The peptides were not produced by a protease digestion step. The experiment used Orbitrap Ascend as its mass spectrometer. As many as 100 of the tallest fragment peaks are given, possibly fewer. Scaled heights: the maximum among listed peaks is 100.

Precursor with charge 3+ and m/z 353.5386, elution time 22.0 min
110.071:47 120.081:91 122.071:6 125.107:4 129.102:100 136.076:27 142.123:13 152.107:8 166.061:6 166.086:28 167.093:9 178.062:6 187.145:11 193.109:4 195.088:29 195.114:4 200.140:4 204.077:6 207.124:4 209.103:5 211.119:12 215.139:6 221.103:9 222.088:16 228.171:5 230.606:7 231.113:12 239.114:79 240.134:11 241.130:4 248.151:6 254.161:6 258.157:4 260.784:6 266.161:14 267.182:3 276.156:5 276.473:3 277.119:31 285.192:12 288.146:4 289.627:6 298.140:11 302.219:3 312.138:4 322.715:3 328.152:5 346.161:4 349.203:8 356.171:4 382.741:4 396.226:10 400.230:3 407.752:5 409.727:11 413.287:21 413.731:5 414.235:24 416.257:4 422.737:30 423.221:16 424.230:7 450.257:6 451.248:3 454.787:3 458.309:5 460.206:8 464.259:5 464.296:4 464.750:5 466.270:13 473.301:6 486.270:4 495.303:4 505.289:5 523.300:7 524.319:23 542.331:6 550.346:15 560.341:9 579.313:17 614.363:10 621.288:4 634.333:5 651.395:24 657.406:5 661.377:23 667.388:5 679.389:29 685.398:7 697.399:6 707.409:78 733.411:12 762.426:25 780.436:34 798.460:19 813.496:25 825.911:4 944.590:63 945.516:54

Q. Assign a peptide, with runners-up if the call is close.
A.
- LTHKGVKEF (0.99)

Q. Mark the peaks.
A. 120.08 imm F, 707.41 y6, 945.52 y8, 110.07 imm H, 277.12 y2-H2O, 422.74 y7 2+, 166.09 y1, 414.24 int(GVKE), 413.29 int(KGVK), 579.31 y5, 423.22 y3, 285.19 int(KGV), 187.15 a2, 424.23 int(THKG), 215.14 b2, 464.26 y8-H2O 2+, 413.73 y7-H2O 2+, 464.75 y8-NH3 2+, 382.74 b7 2+

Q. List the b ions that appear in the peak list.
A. b2 and b7.

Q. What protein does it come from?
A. Zinc finger protein 710 (ZNF710, Q8N1W2), residues 483 to 491.